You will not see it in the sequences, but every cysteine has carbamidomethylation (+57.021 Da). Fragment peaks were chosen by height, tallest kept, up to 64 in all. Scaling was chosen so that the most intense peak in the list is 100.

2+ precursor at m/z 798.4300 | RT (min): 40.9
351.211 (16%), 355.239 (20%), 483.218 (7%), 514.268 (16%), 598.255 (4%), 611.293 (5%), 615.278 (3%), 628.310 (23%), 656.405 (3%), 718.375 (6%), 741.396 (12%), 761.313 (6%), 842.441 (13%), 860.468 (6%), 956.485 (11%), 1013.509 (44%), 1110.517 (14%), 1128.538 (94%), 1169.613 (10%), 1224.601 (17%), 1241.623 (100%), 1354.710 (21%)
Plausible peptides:
1. GALLLDGNTLNYFGK	0.99
Precursor error: +6.2 ppm
Cleavages seen: 9 of 14
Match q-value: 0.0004
Measured neutral mass: 1594.845 Da
Cleavage: one end was not made by the enzyme
Matched peaks: 514.27 -> y4, 628.31 -> y5, 741.40 -> y6, 842.44 -> y7, 956.49 -> y8, 1013.51 -> y9, 1128.54 -> y10, 1241.62 -> y11, 1354.71 -> y12, 355.24 -> b4, 611.29 -> y5-NH3, 1110.52 -> y10-H2O, 1224.60 -> y11-NH3

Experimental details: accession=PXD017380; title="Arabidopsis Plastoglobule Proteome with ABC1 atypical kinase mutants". The sample comes from Arabidopsis thaliana. Protein cleavage by trypsin. Source instrument: Q Exactive.